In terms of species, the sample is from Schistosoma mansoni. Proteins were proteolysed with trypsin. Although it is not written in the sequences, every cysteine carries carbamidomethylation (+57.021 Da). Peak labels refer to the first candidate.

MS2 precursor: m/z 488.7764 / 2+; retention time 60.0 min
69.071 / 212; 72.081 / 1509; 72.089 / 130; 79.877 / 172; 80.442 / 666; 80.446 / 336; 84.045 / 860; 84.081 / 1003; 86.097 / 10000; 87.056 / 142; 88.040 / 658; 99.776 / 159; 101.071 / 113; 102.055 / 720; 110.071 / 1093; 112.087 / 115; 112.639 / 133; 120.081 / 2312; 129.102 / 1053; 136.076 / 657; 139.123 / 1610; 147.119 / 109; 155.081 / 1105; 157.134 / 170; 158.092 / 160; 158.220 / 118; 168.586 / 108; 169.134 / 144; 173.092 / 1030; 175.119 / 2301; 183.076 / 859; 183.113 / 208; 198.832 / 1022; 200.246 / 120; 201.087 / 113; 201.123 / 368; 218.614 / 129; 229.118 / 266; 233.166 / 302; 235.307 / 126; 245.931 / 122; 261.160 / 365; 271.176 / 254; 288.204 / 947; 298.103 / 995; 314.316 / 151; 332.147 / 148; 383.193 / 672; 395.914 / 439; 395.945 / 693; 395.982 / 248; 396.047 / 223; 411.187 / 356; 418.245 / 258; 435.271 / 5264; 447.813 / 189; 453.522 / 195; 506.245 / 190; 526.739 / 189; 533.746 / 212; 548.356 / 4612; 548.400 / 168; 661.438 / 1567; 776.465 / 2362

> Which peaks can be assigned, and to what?
mz,ion
175.119,y1
288.204,y2
435.271,y3
548.356,y4
661.438,y5
776.465,y6
201.087,b2
158.092,y1-NH3
271.176,y2-NH3
418.245,y3-NH3
183.076,b2-H2O
298.103,b3-H2O
411.187,b4-H2O
102.055,a1
173.092,a2
201.123,int. DL-CO
229.118,int. DL
233.166,int. LF-CO
261.160,int. LF
84.045,E-H2O immonium
86.097,L/I immonium
88.040,D immonium
112.087,R-NH3 immonium
120.081,F immonium

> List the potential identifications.
EADLLFLR, 0.99

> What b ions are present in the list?
b2.

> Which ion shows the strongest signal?
The ion at m/z 86.097 is L/I immonium, corresponding to the immonium ion of leucine or isoleucine.

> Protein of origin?
Uncharacterized protein (A0A5K4ELI8), residues 171 to 178; number of other genes with the same peptide: 2.

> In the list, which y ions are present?
y1, y2, y3, y4, y5 and y6.